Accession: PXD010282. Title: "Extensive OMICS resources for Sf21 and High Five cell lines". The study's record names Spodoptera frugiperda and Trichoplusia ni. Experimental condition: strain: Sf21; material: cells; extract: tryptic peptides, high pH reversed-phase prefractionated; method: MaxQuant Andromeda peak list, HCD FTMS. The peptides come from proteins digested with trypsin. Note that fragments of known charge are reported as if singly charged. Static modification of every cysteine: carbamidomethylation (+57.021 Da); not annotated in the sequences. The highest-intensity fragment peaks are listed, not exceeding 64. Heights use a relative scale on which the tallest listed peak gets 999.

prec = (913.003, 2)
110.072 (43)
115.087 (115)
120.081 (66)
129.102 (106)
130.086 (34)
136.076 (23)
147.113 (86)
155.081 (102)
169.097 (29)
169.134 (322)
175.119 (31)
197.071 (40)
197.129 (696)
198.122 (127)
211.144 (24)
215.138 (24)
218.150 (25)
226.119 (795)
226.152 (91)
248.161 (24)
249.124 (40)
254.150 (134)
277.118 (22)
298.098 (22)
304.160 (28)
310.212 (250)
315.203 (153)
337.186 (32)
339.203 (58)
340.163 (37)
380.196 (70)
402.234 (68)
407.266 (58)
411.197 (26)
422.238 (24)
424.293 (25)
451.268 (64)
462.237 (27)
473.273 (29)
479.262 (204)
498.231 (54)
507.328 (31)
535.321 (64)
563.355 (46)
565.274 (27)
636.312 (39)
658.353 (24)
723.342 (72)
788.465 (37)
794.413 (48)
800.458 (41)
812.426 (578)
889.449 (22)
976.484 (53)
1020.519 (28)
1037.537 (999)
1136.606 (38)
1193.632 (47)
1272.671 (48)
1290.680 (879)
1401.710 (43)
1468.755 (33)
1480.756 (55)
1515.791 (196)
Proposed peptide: PVLPQPGVPQPGGQASPAK
Chance of being right: 99%
Elemental formula: C82H133N23O24; Calculated mass: 1823.9894 Da; Cleavages seen: 14 of 18; Observed mass: 1823.991 Da
What each peak is:
110.072 (43) none
115.087 (115) none
120.081 (66) none
129.102 (106) y1-18
130.086 (34) y1-17
136.076 (23) none
147.113 (86) y1
155.081 (102) int PG
169.097 (29) int PA
169.134 (322) a2
175.119 (31) none
197.071 (40) none
197.129 (696) b2
198.122 (127) int PQ-28
211.144 (24) int LP
215.138 (24) none
218.150 (25) y2
226.119 (795) int PQ
226.152 (91) none
248.161 (24) none
249.124 (40) none
254.150 (134) int PGV
277.118 (22) none
298.098 (22) none
304.160 (28) none
310.212 (250) b3
315.203 (153) y3
337.186 (32) none
339.203 (58) int LPQ
340.163 (37) int QPGG
380.196 (70) int PQPG
402.234 (68) y4
407.266 (58) b4
411.197 (26) int PGGQA
422.238 (24) int VPQP
424.293 (25) none
451.268 (64) none
462.237 (27) y10-17^2
473.273 (29) y5
479.262 (204) int PQPGV
498.231 (54) int PGGQAS
507.328 (31) a5
535.321 (64) b5
563.355 (46) none
565.274 (27) int PQPGGQ
636.312 (39) none
658.353 (24) y7
723.342 (72) none
788.465 (37) b8
794.413 (48) y9-18
800.458 (41) none
812.426 (578) y9
889.449 (22) none
976.484 (53) none
1020.519 (28) y11-17
1037.537 (999) y11
1136.606 (38) y12
1193.632 (47) y13
1272.671 (48) y14-18
1290.680 (879) y14
1401.710 (43) y15-17
1468.755 (33) none
1480.756 (55) none
1515.791 (196) y16